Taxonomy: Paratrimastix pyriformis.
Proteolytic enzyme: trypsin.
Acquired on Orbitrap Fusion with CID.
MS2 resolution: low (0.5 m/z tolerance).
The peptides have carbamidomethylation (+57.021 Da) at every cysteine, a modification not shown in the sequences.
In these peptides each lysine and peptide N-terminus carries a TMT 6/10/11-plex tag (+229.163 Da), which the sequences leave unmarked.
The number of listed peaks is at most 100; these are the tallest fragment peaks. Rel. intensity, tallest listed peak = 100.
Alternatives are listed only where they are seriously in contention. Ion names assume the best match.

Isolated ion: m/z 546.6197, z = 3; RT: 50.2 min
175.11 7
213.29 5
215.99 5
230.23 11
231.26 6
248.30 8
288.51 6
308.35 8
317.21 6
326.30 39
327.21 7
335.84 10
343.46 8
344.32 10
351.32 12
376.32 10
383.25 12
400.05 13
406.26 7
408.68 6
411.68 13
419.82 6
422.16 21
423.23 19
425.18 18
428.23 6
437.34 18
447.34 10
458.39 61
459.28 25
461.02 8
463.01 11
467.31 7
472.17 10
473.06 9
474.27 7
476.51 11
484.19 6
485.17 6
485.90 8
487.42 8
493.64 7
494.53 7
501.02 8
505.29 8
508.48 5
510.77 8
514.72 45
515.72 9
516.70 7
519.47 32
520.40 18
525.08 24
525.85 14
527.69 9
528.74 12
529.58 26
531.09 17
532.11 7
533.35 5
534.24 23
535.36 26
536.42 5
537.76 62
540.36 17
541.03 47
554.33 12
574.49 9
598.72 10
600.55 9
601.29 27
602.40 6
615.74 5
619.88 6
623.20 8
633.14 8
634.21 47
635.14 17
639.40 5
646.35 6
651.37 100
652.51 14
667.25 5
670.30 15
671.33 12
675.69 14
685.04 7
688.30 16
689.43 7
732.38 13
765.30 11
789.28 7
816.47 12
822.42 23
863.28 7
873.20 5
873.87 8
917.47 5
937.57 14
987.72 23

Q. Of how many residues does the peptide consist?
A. Length: 12 residues.

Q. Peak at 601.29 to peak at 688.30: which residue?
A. The residue matching the gap of 87.01 is serine (S), residue mass 87.03.

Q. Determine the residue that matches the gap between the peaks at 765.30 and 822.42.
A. Spacing 57.12 -> glycine (G), residue mass 57.02.

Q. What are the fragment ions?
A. 175.11 -> y1, 425.18 -> y3, 554.33 -> y4, 651.37 -> y5, 326.30 -> y5^2+, 765.30 -> y6, 383.25 -> y6^2+, 822.42 -> y7, 411.68 -> y7^2+, 519.47 -> y9^2+, 601.29 -> b3, 688.30 -> b4, 816.47 -> b5, 437.34 -> b6^2+, 732.38 -> b11^2+, 670.30 -> b4-H2O, 428.23 -> b6-H2O^2+, 602.40 -> b3 iso1, 652.51 -> y5 iso1, 689.43 -> b4 iso1

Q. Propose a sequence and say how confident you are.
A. LEESQGNPEHIR (99%)

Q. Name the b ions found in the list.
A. b3, b4, b5, b6 and b11.